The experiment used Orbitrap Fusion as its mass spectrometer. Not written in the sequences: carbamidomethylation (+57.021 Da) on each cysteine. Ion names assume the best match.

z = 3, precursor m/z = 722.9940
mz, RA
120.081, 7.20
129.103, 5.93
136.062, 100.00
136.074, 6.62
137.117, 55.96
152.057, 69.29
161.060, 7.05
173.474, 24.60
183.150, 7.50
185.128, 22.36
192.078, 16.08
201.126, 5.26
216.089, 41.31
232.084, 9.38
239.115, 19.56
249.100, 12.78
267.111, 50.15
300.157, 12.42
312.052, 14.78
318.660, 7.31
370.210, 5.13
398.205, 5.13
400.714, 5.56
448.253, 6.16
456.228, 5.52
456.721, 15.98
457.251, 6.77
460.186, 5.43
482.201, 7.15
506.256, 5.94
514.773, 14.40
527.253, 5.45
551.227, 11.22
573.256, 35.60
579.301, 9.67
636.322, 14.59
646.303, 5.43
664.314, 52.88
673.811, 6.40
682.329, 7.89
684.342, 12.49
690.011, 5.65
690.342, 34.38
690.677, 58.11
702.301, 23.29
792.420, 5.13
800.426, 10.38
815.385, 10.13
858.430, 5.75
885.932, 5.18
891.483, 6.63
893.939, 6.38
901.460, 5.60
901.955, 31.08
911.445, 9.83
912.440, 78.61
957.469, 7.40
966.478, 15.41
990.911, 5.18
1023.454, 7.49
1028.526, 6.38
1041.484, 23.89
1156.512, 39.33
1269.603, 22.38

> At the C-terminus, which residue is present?
Residue: arginine (R).

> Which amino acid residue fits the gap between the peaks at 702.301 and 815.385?
The gap amounts to 113.084; the matching residue is leucine or isoleucine (L/I) at residue mass 113.084.

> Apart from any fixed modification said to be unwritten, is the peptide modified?
Yes. Mods: phosphorylation on S6, a heavy SILAC label on K8 and a heavy SILAC label on R19.

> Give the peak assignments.
185.128 -> y1; 239.115 -> a2; 249.100 -> b2-H2O; 267.111 -> b2; 300.157 -> y2; 400.714 -> b8-H3PO4^2; 456.721 -> y8^2; 482.201 -> b5; 514.773 -> b10-H3PO4^2; 551.227 -> b6-H3PO4; 573.256 -> y5; 664.314 -> b7-H3PO4; 690.342 -> precursor-H3PO4^3; 690.677 -> precursor-H3PO4^3 M+1; 702.301 -> y6; 800.426 -> b8-H3PO4; 815.385 -> y7; 901.955 -> y17-H3PO4^2; 912.440 -> y8; 966.478 -> y18-H3PO4^2; 1041.484 -> y9; 1156.512 -> y10; 1269.603 -> y11

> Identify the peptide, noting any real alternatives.
  HESGAS(ph)IK(+8)IDEPLEGSEDR(+10) - strong, 95%

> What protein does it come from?
Heterogeneous nuclear ribonucleoprotein K (HNRNPK, P61978), residues 415 to 433.

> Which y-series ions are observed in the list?
y1, y2, y5, y6, y7, y8, y9, y10 and y11.

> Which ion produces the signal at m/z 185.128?
The peak at m/z 185.128 comes from y1, that is, the last residue (R), charge 1+.

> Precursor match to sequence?
By calculation the m/z is 722.9938, which means an error of +0.2 ppm.